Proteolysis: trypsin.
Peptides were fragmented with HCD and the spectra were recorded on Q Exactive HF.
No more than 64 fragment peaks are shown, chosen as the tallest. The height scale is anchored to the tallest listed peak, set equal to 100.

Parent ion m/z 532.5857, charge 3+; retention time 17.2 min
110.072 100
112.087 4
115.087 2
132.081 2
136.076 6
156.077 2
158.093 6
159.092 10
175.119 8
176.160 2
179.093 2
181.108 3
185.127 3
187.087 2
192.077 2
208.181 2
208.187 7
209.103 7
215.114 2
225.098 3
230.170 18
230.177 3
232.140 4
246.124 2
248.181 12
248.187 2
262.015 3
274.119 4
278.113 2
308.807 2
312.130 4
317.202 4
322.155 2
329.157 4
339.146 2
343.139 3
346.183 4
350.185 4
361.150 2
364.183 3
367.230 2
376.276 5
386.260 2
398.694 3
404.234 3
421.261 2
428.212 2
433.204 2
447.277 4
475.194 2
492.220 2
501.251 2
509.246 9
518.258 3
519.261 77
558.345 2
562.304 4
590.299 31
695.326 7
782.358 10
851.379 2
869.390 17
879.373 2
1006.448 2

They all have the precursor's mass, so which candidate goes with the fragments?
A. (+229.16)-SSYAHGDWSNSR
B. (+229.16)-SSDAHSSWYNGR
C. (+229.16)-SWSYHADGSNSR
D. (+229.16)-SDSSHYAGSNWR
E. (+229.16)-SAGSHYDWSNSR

B

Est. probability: 99%
Marked peaks: 110.072: H immonium, 519.261: b3, 590.299: b4, 230.170: intact tag, 869.390: y7, 782.358: y6, 159.092: W immonium, 509.246: y4, 175.119: y1, 695.326: y5, 209.103: internal AH, 158.093: y1-NH3, 136.076: Y immonium, 329.157: y3-NH3, 562.304: a4, 274.119: internal SW, 312.130: internal HSS, 346.183: y3, 317.202: b1, 112.087: R-NH3 immonium, 232.140: y2, 181.108: internal AH-CO, 404.234: b2, 398.694: b6-H2O^2, 225.098: internal HS, 343.139: internal SSW-H2O, 364.183: b5^2, 246.124: internal SW-CO, 361.150: internal SSW, 215.114: y2-NH3, 492.220: y4-NH3, 278.113: internal YN, 851.379: y7-H2O, 501.251: b3-H2O, 1006.448: y8